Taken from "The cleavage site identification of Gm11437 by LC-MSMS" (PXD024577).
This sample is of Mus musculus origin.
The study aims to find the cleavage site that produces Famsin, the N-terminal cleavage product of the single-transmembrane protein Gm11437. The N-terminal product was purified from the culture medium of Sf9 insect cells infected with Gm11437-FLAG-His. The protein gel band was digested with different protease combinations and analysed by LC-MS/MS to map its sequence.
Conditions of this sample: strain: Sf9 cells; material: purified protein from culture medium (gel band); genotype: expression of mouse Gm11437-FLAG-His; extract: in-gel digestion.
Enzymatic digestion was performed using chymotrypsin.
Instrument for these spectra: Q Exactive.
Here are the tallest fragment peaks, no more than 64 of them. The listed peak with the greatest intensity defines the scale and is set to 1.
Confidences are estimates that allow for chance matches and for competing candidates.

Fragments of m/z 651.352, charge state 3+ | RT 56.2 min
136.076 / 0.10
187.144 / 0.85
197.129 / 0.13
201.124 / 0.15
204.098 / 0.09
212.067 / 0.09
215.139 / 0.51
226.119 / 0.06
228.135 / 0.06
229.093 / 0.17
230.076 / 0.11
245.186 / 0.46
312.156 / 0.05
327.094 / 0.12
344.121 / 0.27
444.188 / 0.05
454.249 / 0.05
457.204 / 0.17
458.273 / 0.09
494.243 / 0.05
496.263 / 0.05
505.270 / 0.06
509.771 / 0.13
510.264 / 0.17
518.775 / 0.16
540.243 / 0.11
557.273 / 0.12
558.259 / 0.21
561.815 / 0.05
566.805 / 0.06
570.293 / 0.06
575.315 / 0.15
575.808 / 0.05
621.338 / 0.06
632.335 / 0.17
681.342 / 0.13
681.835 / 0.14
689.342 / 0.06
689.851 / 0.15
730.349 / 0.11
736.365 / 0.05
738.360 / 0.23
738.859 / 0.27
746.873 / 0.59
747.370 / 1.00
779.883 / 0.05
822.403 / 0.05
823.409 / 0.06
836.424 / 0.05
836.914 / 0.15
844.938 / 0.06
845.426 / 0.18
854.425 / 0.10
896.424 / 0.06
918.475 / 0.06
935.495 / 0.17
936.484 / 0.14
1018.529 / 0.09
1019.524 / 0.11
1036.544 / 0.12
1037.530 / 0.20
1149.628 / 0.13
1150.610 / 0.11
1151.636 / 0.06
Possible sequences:
#1 KNSKYNSLTINN(+0.98)DITLL 80%
#2 KNSKYNSLTIN(+0.98)NDITLL 10%
From protein: Chymotrypsinogen A (P00766); Position in protein: 90-106; Organism: Bos taurus
Fragment assignments, taking the likeliest candidate: 136.076 imm(Y) | 187.144 int. LT-CO | 197.129 int. LT-H2O | 201.124 int. SL | 215.139 int. LT | 226.119 b2-NH3+ | 228.135 int. IN | 230.076 int. NN(+0.98) | 245.186 y2+ | 458.273 b4+ | 509.771 b9-H2O++ | 510.264 b9-NH3++ | 518.775 b9++ | 566.805 b10-NH3++ | 575.315 b10++ | 621.338 b5+ | 632.335 b11++ | 681.342 b12-NH3++ | 689.851 b12++ | 738.360 b13-H2O++ | 738.859 b13-NH3++ | 747.370 b13++ | 822.403 b7+ | 845.426 b15-H2O++ | 854.425 b15++ | 918.475 b8-NH3+ | 935.495 b8+ | 1018.529 b9-H2O+ | 1019.524 b9-NH3+ | 1036.544 b9+ | 1149.628 b10+